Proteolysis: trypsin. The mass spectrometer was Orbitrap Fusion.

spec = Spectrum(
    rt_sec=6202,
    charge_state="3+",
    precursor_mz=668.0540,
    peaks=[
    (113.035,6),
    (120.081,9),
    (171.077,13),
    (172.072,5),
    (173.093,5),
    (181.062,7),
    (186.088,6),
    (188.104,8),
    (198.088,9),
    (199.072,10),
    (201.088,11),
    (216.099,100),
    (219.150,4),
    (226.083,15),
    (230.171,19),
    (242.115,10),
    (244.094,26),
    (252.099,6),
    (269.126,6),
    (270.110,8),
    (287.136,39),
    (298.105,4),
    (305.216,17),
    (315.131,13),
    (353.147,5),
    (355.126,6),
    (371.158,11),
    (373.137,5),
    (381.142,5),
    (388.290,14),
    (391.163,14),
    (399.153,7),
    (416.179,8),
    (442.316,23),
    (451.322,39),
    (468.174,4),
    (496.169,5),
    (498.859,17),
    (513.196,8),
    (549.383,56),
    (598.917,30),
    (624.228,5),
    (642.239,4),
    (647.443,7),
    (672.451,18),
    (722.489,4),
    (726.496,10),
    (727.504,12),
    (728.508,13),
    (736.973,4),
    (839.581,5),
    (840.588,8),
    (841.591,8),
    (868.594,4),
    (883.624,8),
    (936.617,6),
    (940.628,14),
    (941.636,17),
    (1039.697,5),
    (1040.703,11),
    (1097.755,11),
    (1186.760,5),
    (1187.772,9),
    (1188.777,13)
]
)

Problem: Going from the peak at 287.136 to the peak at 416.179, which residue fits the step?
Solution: The difference is 129.043, which corresponds to glutamate (E), residue mass 129.043.

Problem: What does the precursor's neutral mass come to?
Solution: The neutral mass is 2001.140 Da, from (m/z − 1.00728) × 3.

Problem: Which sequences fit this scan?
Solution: TNAENEFVTIK(tmtpro)K(tmtpro)
Chance of being right: 99%

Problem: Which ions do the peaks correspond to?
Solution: imm(F) 120.08, internal-AE-CO 173.09, internal-NA 186.09, a2 188.10, b2-H2O 198.09, b2-NH3 199.07, internal-AE 201.09, b2 216.10, internal-EN-H2O 226.08, internal-EN 244.09, b3-H2O 269.13, b3-NH3 270.11, b3 287.14, cleaved tag 305.22, internal-NAE 315.13, internal-ENE-H2O 355.13, internal-ENE 373.14, internal-NEF 391.16, b4-NH3 399.15, b4 416.18, y2 2+ 442.32, y1 451.32, y3 2+ 498.86, b5-NH3 513.20, y4 2+ 549.38, y5 2+ 598.92, b6-NH3 642.24, internal-TIK(tmtpro) 647.44, y6 2+ 672.45, y7 2+ 736.97, y2 883.62, y4 1097.76